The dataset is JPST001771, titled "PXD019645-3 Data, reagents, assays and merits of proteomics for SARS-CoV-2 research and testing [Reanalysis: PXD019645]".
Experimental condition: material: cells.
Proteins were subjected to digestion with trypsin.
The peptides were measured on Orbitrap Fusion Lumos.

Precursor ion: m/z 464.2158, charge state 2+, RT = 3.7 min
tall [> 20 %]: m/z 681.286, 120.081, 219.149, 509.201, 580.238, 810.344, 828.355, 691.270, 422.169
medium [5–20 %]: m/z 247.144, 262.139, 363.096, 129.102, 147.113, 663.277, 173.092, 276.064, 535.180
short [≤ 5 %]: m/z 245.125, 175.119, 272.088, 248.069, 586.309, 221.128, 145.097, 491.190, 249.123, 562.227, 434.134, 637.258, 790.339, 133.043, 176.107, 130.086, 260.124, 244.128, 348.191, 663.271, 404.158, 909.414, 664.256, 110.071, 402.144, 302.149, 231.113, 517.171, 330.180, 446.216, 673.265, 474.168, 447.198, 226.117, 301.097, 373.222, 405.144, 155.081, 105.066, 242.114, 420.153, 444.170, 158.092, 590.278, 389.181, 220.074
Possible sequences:
  VFTASC[Carbamidomethyl]DK: 99%
Precursor error: +0.3 ppm
Explained intensity: 86%
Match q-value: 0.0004
Precursor neutral mass: 926.417 Da
Stretches of unproven order: none
Peak assignments: 120.081 [immonium F] | 129.102 [y1-H2O] | 130.086 [y1-NH3] | 133.043 [immonium C(cam)] | 145.097 [int(TA-CO)] | 147.113 [y1] | 155.081 [int(TA-H2O)] | 173.092 [int(TA)] | 219.149 [a2] | 220.074 [int(SC[Carbamidomethyl]-CO)] | 221.128 [int(FT-CO)] | 231.113 [int(FT-H2O)] | 242.114 [int(TAS-H2O)] | 244.128 [y2-H2O] | 247.144 [b2] | 248.069 [int(SC[Carbamidomethyl])] | 249.123 [int(FT)] | 260.124 [int(TAS)] | 262.139 [y2] | 276.064 [int(C[Carbamidomethyl]D)] | 330.180 [b3-H2O] | 348.191 [b3] | 363.096 [int(SC[Carbamidomethyl]D)] | 404.158 [y3-H2O] | 405.144 [y3-NH3] | 420.153 [int(TASC[Carbamidomethyl])] | 422.169 [y3] | 434.134 [int(ASC[Carbamidomethyl]D)] | 491.190 [y4-H2O] | 509.201 [y4] | 562.227 [y5-H2O] | 580.238 [y5] | 663.277 [y6-H2O] | 664.256 [y6-NH3] | 681.286 [y6] | 810.344 [y7-H2O] | 828.355 [y7]